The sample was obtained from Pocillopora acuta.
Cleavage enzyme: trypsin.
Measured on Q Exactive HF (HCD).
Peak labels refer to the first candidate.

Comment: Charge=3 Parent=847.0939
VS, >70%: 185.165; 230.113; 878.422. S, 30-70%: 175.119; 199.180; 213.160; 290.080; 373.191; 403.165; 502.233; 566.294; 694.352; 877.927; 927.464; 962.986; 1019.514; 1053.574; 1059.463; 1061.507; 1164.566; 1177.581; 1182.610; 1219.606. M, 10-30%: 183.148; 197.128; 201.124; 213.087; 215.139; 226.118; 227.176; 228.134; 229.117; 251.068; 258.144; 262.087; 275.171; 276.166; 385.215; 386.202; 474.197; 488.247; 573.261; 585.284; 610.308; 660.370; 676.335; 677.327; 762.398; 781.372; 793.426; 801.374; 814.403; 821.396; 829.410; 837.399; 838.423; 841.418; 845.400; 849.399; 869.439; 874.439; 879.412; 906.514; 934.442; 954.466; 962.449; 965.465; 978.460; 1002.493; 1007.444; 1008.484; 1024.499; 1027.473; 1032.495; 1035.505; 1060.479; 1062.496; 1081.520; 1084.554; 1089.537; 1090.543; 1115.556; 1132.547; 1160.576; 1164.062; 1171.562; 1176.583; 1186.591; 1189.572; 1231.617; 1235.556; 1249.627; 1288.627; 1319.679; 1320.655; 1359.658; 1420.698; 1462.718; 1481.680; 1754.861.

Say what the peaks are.
275.171 is y2 +QK, 566.294 is y4 +YQ, 694.352 is y5 +Q, 793.426 is y6 +V, 906.514 is y7 +L, 1053.574 is y8 +F, 1182.610 is y9 +E, 1319.679 is y10 +H, 1754.861 is y15, 877.927 is y15(2+), 927.464 is y16(2+) +V, 962.986 is y17(2+) +A, 1019.514 is y18(2+) +I, 1164.062 is y20(2+) +C[Carbamidomethyl]E, 213.160 is b2 +VI, 373.191 is b3 +C[Carbamidomethyl], 502.233 is b4 +E, 258.144 is y2-17, 386.202 is y3-17, 677.327 is y5-17, 954.466 is y17-17(2+), 185.165 is a2, 841.418 is precursor-17(3+), 228.134 is internal AVG, 403.165 is internal IC[Carbamidomethyl]E, 878.422 is y15(2+) iso1, 1164.566 is y20(2+) iso1

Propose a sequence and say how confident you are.
VIC[Carbamidomethyl]EIAVGGGYTHEFLVQYQQK
Reliability: near certain, 99%
Runners-up: none

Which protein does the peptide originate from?
Neuroglian (PMEA_00004701, A0AAU9WD57, Pocillopora meandrina), residues 866 to 887.

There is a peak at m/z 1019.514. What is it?
The ion y18(2+) accounts for m/z 1019.514: the last 18 residues (IAVGGGYTHEFLVQYQQK), charge 2+.

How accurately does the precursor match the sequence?
Against the calculated m/z of 847.0932, the error is +0.9 ppm.

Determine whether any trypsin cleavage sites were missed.
The peptide contains none.